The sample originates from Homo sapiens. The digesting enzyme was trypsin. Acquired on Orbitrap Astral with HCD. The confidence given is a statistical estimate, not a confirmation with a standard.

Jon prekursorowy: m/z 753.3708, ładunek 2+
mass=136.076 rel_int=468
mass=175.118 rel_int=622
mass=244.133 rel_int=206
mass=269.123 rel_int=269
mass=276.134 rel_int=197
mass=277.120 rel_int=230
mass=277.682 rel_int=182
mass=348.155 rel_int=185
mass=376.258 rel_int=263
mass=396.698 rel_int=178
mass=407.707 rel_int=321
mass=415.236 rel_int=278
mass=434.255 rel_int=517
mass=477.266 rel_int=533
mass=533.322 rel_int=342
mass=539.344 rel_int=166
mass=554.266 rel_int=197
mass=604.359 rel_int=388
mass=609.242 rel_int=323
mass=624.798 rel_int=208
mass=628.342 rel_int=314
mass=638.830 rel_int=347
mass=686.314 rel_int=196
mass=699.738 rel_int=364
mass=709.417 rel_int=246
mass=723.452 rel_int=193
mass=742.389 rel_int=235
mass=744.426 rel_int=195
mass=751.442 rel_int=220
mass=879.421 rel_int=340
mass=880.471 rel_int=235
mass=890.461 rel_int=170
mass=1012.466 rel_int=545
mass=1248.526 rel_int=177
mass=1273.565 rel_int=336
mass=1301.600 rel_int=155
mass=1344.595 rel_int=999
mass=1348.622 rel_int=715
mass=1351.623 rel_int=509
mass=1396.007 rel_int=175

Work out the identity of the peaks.
175.118 (y1 +R), 434.255 (b1 +(+304.21)-E), 533.322 (b2 +V), 604.359 (b3 +A), 880.471 (b5 +FE), 609.242 (y4-NH3), 348.155 (internal-AFE), 136.076 (Imm-Y)

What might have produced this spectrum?
(+304.21)-EVAFEYC(+57.02)QR, 99%

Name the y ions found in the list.
y1.

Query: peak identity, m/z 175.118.
The identity of the m/z 175.118 peak is y1: the last residue (R), charge 1+.